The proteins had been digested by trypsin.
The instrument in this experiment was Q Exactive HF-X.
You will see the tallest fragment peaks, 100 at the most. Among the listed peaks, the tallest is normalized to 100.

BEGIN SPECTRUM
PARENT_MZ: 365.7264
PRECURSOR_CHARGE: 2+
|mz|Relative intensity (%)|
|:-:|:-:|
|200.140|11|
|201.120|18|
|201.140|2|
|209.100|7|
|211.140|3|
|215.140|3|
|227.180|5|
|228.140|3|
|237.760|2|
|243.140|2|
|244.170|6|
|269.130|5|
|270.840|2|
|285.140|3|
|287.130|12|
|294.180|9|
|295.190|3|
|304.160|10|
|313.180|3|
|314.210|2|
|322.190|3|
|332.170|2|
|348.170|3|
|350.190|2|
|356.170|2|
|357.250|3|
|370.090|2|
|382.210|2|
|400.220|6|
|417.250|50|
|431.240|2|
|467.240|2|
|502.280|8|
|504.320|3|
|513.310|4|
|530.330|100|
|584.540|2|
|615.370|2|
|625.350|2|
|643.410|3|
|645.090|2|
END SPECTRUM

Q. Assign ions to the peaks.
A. 417.250 y4 | 530.330 y5 | 643.410 y6 | 201.120 b2 | 314.210 b3 | 513.310 b5 | 200.140 y2-H2O | 400.220 y4-NH3

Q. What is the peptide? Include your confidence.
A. SLIQAAK 85%

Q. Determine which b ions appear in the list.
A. b2, b3 and b5.

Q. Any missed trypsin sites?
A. Zero.

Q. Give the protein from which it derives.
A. Catenin alpha-2 (Ctnna2, A0ABK0LFY4), residues 877 to 883; number of other genes with the same peptide: 2.